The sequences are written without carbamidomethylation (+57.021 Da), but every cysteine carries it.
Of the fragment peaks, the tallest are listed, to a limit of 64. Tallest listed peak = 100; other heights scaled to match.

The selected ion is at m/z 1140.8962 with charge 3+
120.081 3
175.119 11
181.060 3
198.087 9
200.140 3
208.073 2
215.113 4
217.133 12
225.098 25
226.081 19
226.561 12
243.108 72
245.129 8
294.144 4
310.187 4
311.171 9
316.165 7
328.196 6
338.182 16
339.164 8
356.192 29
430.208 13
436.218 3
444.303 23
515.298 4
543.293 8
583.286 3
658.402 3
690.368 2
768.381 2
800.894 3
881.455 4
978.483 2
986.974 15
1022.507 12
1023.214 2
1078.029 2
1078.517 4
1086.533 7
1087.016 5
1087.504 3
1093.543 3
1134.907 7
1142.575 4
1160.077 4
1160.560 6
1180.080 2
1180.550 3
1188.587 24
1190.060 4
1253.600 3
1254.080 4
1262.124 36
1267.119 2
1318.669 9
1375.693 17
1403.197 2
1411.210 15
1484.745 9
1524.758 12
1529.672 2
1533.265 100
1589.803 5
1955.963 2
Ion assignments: y1 (175.119) | y3 (444.303) | y5 (658.402) | y13^2 (800.894) | y16^2 (986.974) | y17^2 (1022.507) | y18^2 (1086.533) | y19^2 (1160.077) | y20^2 (1188.587) | y21^2 (1262.124) | y22^2 (1318.669) | y23^2 (1375.693) | y24^2 (1411.210) | y25^2 (1484.745) | y26^2 (1533.265) | y27^2 (1589.803) | b2 (243.108) | b3 (356.192) | y16-17 (1955.963) | y16-17^2 (978.483) | y18-17^2 (1078.029) | y20-17^2 (1180.080) | y21-17^2 (1253.600) | y26-17^2 (1524.758) | b2-18 (225.098) | b2-17 (226.081) | b3-18 (338.182) | b3-17 (339.164) | b4-17 (436.218) | b5-17 (583.286) | b7-17 (768.381) | b8-17 (881.455) | a2 (215.113) | a3 (328.196) | p-18^3 (1134.907) | int. PF (245.129) | int. PFANIF (690.368) | Imm-F (120.081)
Assignment: QNIPFANIFGFQAPFQGQQEQNEEVDIRR
Conf.: 0.99
Modified residues: none
Elemental formula: C152H226N44O47
Precursor error: +0.6 ppm
Share of listed intensity explained: 80%
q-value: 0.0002
From protein: ATP-dependent protease ATPase subunit HslU (hslU, H9UA01)
Position in protein: 150-178

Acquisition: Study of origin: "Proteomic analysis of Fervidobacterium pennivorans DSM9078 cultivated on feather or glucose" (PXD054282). The sample was prepared from Fervidobacterium pennivorans DSM 9078. The sample: strain: DSM 9078; genome: CP003260. Cleaved with trypsin. The mass spectrometer used for acquisition was Orbitrap Exploris 480.